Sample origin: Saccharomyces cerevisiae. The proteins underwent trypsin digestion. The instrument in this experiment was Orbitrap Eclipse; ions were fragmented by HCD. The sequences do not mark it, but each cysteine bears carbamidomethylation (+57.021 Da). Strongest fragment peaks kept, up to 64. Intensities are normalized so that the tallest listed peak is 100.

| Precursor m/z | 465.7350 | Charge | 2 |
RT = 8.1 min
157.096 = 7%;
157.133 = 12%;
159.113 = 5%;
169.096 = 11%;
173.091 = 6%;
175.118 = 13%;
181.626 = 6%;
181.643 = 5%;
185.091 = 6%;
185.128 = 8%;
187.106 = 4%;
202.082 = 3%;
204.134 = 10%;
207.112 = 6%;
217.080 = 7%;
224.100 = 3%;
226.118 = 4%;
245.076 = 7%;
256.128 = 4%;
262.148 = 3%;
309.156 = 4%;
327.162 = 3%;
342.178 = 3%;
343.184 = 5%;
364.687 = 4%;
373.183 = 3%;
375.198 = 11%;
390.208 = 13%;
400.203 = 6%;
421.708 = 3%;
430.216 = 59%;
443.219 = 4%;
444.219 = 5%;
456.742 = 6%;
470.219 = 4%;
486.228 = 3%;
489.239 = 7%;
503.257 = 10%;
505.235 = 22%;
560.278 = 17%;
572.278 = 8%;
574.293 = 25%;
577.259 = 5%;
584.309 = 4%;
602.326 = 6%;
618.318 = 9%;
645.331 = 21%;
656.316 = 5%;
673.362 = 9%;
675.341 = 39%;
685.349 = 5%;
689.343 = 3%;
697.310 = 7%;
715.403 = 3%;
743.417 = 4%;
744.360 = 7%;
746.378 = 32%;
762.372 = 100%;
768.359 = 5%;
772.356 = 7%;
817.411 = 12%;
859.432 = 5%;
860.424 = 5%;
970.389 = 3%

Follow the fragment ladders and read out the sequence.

Charge 2+ and m/z 465.7350 put the neutral mass of the precursor at 929.455 Da.

For the y series, read from the C-terminus and start from water plus a proton (19.018):
y1 175.118: +156.100 = R
y2 262.148: +87.030 = S
y3 390.208: +128.060 = Q
y4 505.235: +115.027 = D
y5 618.318: +113.083 = L/I
y6 675.341: +57.023 = G
y7 762.372: +87.031 = S
y8 859.432: +97.060 = P
Step from the final y ion to the whole peptide (MH+): 71.03 = A

The b ladder begins at 1.007 (a proton) and is read from the N-terminus:
b2 169.096: +168.089 = a mass that would fit A + P
b3 256.128: +87.032 = S

Result: APSGLDQSR, 929.457 Da (calculated). The ladders do not distinguish L from I.

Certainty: confident
Peaks accounted for:
m/z 157.096: internal PS-28
m/z 169.096: b2
m/z 175.118: y1
m/z 185.091: internal PS
m/z 256.128: b3
m/z 262.148: y2
m/z 373.183: y3-17
m/z 390.208: y3
m/z 421.708: y8-17^2
m/z 430.216: y8^2
m/z 505.235: y4
m/z 618.318: y5
m/z 675.341: y6
m/z 744.360: y7-18
m/z 762.372: y7
m/z 859.432: y8